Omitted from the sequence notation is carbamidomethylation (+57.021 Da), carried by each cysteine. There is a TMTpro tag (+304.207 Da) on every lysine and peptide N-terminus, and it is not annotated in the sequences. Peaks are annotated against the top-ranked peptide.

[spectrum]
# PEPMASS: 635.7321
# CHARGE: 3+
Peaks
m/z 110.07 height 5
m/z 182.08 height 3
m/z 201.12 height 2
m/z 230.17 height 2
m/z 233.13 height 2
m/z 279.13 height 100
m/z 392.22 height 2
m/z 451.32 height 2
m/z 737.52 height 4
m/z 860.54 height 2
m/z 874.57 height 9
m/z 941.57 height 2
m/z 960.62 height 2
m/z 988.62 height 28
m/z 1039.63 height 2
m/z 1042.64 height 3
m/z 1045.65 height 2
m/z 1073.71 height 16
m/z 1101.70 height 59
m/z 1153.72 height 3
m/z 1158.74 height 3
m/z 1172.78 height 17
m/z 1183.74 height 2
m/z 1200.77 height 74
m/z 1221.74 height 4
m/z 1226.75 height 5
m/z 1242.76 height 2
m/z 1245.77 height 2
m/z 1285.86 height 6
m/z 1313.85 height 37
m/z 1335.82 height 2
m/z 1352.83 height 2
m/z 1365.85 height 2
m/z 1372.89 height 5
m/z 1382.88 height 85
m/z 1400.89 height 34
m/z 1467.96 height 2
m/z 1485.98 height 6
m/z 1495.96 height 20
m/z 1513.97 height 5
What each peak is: 182.08 y1 +Y | 279.13 y2 +P | 392.22 y3 +L | 737.52 b1 +K | 874.57 b2 +H | 988.62 b3 +N | 1101.70 b4 +L | 1200.77 b5 +V | 1313.85 b6 +I | 1400.89 b7 +S | 1513.97 b8 +L | 1183.74 b5-17 | 1382.88 b7-18 | 1495.96 b8-18 | 960.62 a3 | 1073.71 a4 | 1172.78 a5 | 1285.86 a6 | 1372.89 a7 | 1485.98 a8 | 201.12 int IS | 110.07 imm(H)
Shortlist:
  KHNLVISLLPY: 99%
Modified residues: only the fixed ones | Chemical formula: C78[13C]14H151N17[15N]4O21 | Intensity explained: 92% | Cleavages seen: 10 of 10 | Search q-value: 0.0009 | Species: Python bivittatus | Measured neutral mass: 1904.174 Da | Termini: one end was not made by the enzyme

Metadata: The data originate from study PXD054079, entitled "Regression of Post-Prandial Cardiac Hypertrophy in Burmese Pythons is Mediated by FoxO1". Taxon: Python bivittatus. Sample conditions: material: heart ventricle tissue; mixed: pooled feeding timepoints (TMT multiplex). Enzyme: trypsin. Measured on Q Exactive HF-X. The peak lists were processed by MaxQuant, which moves fragments of known charge to their 1+ m/z.